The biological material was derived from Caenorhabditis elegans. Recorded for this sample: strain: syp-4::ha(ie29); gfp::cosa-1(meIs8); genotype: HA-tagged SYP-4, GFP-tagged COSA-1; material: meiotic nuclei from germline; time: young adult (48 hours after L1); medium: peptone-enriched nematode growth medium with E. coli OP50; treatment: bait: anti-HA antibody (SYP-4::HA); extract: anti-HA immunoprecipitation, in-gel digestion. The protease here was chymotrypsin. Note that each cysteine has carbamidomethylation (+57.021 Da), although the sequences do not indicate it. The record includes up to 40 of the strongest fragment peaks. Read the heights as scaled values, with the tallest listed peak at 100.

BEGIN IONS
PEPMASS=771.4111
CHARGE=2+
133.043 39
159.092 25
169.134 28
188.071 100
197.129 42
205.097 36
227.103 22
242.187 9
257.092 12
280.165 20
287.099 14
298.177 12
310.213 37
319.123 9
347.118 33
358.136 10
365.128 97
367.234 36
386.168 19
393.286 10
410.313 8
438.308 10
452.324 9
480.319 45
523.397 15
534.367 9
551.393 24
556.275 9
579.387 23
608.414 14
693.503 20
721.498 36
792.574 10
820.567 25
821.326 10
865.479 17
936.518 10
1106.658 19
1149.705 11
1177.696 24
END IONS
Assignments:
205.097	y1 +W
365.128	y2 +C
821.326	y7
242.187	b2 +KL
438.308	b4 +PV
551.393	b5 +I
608.414	b6 +G
721.498	b7 +I
820.567	b8 +V
1106.658	b11 +GND
1177.696	b12 +A
347.118	y2-H2O
534.367	b5-NH3
410.313	a4
523.397	a5
693.503	a7
792.574	a8
1149.705	a12
287.099	internal-GND
310.213	internal-LPV
358.136	internal-GNDA
367.234	internal-PVIG
386.168	internal-VGND
480.319	internal-PVIGI
579.387	internal-PVIGIV
133.043	immonium C(cam)
159.092	immonium W
Best hit: KLPVIGIVGNDACW
ID confidence: very strong, 99%
PTMs: only the fixed ones | Chemical formula: C70H112N18O19S | Explained intensity: 69% | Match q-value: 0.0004 | Species: Caenorhabditis elegans | Measured neutral mass: 1540.808 Da | Peptide ends: one end was not made by the enzyme